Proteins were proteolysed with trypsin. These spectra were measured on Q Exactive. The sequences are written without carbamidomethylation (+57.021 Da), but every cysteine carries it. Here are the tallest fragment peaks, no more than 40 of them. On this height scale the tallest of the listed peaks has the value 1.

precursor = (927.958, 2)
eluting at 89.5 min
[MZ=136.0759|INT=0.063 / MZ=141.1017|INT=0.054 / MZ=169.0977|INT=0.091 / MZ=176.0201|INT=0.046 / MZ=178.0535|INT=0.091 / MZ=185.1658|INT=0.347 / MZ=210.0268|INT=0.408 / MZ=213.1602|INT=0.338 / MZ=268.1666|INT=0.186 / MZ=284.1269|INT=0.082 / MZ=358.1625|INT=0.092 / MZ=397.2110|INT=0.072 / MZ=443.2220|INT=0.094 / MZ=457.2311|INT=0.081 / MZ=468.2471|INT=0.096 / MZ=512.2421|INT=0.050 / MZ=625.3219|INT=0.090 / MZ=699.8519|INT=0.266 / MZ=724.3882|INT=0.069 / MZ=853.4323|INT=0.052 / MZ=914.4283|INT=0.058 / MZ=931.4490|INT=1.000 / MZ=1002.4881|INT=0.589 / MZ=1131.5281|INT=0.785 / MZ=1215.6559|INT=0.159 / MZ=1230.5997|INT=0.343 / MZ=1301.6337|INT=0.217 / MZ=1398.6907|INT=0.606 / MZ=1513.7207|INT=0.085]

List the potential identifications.
VLEDPAVEAPEYVHMR
Confidence: 0.99

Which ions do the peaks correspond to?
Y immonium = 136.0759, int. PA-CO = 141.1017, int. PA = 169.0977, a2 = 185.1658, b2 = 213.1602, int. PAV = 268.1666, int. DPA = 284.1269, int. LED = 358.1625, int. PAVE = 397.2110, y3 = 443.2220, b4 = 457.2311, int. PAVEA = 468.2471, b6 = 625.3219, y12^2+ = 699.8519, b7 = 724.3882, b8 = 853.4323, y7-NH3 = 914.4283, y7 = 931.4490, y8 = 1002.4881, y9 = 1131.5281, y10 = 1230.5997, y11 = 1301.6337, y12 = 1398.6907, y13 = 1513.7207

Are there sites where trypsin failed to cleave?
Missed cleavages: none.

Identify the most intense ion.
The signal at m/z 931.4490 corresponds to y7, namely the last 7 residues (PEYVHMR), charge 1+.